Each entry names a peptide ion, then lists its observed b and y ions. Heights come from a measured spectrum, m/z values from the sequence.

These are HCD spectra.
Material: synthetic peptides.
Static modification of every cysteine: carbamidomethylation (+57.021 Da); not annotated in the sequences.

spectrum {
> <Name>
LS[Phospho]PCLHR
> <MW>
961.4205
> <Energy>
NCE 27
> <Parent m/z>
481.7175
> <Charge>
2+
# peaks
175.119=30 = y1
281.090=24 = b2
312.178=20 = y2
341.676=100 = y5 2+
425.175=6 = y6 2+
425.262=25 = y3
585.293=44 = y4
682.345=71 = y5
849.344=2 = y6
}

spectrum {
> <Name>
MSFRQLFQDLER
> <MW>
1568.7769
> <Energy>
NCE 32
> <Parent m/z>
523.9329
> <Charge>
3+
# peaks
175.119=16 = y1
219.080=5 = b2
304.162=5 = y2
325.658=3 = b5 2+
382.200=3 = b6 2+
417.246=23 = y3
522.249=3 = b4
532.273=35 = y4
602.825=4 = y9 2+
650.308=12 = b5
660.331=35 = y5
676.359=36 = y10 2+
719.875=100 = y11 2+
763.392=24 = b6
807.400=17 = y6
910.460=12 = b7
920.484=2 = y7
1048.542=2 = y8
}

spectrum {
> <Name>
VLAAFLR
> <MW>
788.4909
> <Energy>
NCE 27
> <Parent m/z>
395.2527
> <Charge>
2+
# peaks
175.119=6 = y1
213.160=18 = b2
284.197=3 = b3
288.203=1 = y2
435.271=7 = y3
506.309=17 = y4
577.346=100 = y5
690.430=16 = y6
}

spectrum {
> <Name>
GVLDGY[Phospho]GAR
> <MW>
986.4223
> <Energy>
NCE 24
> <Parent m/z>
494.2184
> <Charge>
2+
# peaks
157.097=29 = b2
175.119=2 = y1
270.181=13 = b3
302.118=1 = y5 2+
303.178=5 = y3
359.631=2 = y6 2+
385.208=5 = b4
416.173=83 = y7 2+
465.708=2 = y8 2+
546.207=4 = y4
603.229=48 = y5
718.256=100 = y6
813.318=5 = b8
831.340=62 = y7
}

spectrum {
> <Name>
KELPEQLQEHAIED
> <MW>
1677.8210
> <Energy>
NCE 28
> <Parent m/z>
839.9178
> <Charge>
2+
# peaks
258.145=8 = b2
263.087=7 = y2
371.229=54 = b3
376.171=4 = y3
447.209=3 = y4
584.267=13 = y5
597.324=6 = b5
616.817=45 = b10 2+
652.336=100 = b11 2+
654.807=10 = y11 2+
708.878=63 = b12 2+
711.349=10 = y12 2+
713.310=6 = y6
725.383=7 = b6
773.399=56 = b13 2+
838.467=8 = b7
841.369=7 = y7
954.453=6 = y8
966.525=6 = b8
1082.511=3 = y9
1095.568=11 = b9
1211.554=2 = y10
1232.627=5 = b10
1303.664=3 = b11
1308.607=29 = y11
1421.691=3 = y12
1550.733=2 = y13
}

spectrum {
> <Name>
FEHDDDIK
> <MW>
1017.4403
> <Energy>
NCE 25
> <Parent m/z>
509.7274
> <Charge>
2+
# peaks
147.113=21 = y1
260.197=100 = y2
277.118=15 = b2
371.672=71 = y6 2+
375.224=4 = y3
414.177=10 = b3
436.193=13 = y7 2+
490.251=5 = y4
529.204=5 = b4
605.278=13 = y5
644.231=4 = b5
742.337=38 = y6
759.258=100 = b6
871.379=5 = y7
872.342=14 = b7
}

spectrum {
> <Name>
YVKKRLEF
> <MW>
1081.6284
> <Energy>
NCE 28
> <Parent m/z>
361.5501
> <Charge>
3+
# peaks
166.086=53 = y1
263.139=12 = b2
410.756=100 = y6 2+
459.282=32 = b7 2+
460.290=100 = y7 2+
564.314=18 = y4
692.409=88 = y5
820.504=21 = y6
}

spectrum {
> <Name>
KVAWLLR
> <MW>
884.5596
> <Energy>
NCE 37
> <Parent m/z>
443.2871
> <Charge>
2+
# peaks
175.119=29 = y1
228.171=4 = b2
288.203=6 = y2
299.208=1 = b3
401.287=9 = y3
587.366=18 = y4
658.404=100 = y5
757.472=49 = y6
}

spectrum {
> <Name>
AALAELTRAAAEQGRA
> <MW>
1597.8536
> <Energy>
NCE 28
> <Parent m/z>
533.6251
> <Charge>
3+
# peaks
143.081=10 = b2
256.166=14 = b3
327.203=4 = b4
413.743=2 = b8 2+
456.245=2 = b5
465.249=3 = y9 2+
515.773=14 = y10 2+
572.315=26 = y11 2+
631.316=4 = y6
636.836=69 = y12 2+
672.355=100 = y13 2+
702.353=2 = y7
728.897=45 = y14 2+
764.416=7 = y15 2+
773.390=2 = y8
}

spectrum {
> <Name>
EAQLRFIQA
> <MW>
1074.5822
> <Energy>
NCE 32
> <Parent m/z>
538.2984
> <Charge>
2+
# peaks
201.087=87 = b2
218.114=36 = y2
329.146=13 = b3
429.745=6 = b7 2+
598.331=31 = b5
634.367=41 = y5
745.399=47 = b6
747.451=59 = y6
858.483=100 = b7
875.510=58 = y7
946.547=7 = y8
986.542=7 = b8
}

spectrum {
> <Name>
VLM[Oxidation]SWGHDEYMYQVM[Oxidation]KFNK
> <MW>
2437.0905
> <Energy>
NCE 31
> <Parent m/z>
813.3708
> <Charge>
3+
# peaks
147.113=37 = y1
213.160=100 = b2
261.156=40 = y2
342.181=12 = y5 2+
360.195=40 = b3
391.715=8 = y6 2+
408.224=55 = y3
447.227=43 = b4
536.232=11 = b9 2+
536.319=45 = y4
537.276=9 = y8 2+
683.354=46 = y5
764.815=11 = b12 2+
782.423=88 = y6
903.403=42 = y14 2+
910.482=40 = y7
996.443=15 = y15 2+
1039.959=46 = y16 2+
1071.456=25 = b9
1073.545=45 = y8
1234.520=45 = b10
}

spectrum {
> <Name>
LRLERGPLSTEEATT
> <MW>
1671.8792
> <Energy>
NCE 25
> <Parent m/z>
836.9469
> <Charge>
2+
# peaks
120.066=3 = y1
221.113=15 = y2
270.192=13 = b2
383.277=4 = b3
468.293=7 = b8 2+
511.809=6 = b9 2+
512.319=27 = b4
562.333=6 = b10 2+
626.854=72 = b11 2+
668.420=16 = b5
691.375=100 = b12 2+
725.442=4 = b6
726.894=25 = b13 2+
738.315=4 = y7
777.418=71 = b14 2+
780.405=8 = y14 2+
1005.474=8 = y10
1161.575=14 = y11
1403.701=7 = y13
}

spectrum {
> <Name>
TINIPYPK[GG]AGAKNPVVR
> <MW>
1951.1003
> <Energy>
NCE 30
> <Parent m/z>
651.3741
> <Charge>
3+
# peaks
175.119=3 = y1
215.139=16 = b2
329.182=39 = b3
442.266=3 = b4
470.309=2 = y4
577.344=2 = y10 2+
584.352=2 = y5
625.870=100 = y11 2+
707.402=12 = y12 2+
712.446=1 = y6
755.928=97 = y13 2+
812.470=8 = y14 2+
840.505=7 = y8
869.492=9 = y15 2+
911.542=7 = y9
1153.680=1 = y10
1250.733=8 = y11
1510.849=2 = y13
}

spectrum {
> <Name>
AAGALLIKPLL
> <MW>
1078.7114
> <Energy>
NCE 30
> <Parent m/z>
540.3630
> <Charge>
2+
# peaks
132.102=20 = y1
143.081=37 = b2
200.103=79 = b3
245.186=7 = y2
271.140=81 = b4
342.239=100 = y3
384.224=52 = b5
405.297=4 = y7 2+
470.334=75 = y4
497.308=33 = b6
583.418=80 = y5
610.392=9 = b7
696.502=79 = y6
809.586=55 = y7
835.540=4 = b9
880.623=6 = y8
937.644=28 = y9
948.624=9 = b10
1008.682=3 = y10
}